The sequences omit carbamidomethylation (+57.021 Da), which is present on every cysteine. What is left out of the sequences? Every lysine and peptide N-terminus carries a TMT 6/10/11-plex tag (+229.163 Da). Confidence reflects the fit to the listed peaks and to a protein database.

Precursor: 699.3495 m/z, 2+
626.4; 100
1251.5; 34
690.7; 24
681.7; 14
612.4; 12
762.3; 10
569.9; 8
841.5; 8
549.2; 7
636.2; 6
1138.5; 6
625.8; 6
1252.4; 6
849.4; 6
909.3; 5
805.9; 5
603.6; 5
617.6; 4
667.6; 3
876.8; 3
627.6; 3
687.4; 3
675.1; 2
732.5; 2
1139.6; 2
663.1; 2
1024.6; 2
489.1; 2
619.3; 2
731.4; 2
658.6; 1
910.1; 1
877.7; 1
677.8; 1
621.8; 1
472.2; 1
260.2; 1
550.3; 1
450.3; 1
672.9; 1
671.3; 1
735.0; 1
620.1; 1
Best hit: GYVNVM(ox)DNIQ, probability 0.99
Mods: oxidation on M6
Calculated mass: 1396.6860 Da
Error: -1.1 ppm
Matched intensity: 29%
Cleavages seen: 6 of 9
Species: Saccharomyces cerevisiae
Ion assignments:
626.4; 100 ?
1251.5; 34 b9
690.7; 24 ?
681.7; 14 ?
612.4; 12 ?
762.3; 10 b5
569.9; 8 ?
841.5; 8 ?
549.2; 7 b3
636.2; 6 y5
1138.5; 6 b8
625.8; 6 ?
1252.4; 6 b9 13C
849.4; 6 y7
909.3; 5 b6
805.9; 5 ?
603.6; 5 ?
617.6; 4 ?
667.6; 3 ?
876.8; 3 ?
627.6; 3 ?
687.4; 3 ?
675.1; 2 ?
732.5; 2 ?
1139.6; 2 b8 13C
663.1; 2 b4
1024.6; 2 ?
489.1; 2 y4
619.3; 2 ?
731.4; 2 ?
658.6; 1 ?
910.1; 1 b6 13C
877.7; 1 ?
677.8; 1 ?
621.8; 1 ?
472.2; 1 ?
260.2; 1 ?
550.3; 1 b3 13C
450.3; 1 ?
672.9; 1 ?
671.3; 1 ?
735.0; 1 ?
620.1; 1 ?

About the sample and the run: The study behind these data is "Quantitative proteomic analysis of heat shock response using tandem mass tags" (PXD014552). Origin (species): Saccharomyces cerevisiae. Experimental condition: run type: fraction series; method: TMT 2-plex, multinotch SPS-MS3, Orbitrap Fusion; fraction: fraction 15. Expect fragment mass errors of up to 0.5 m/z.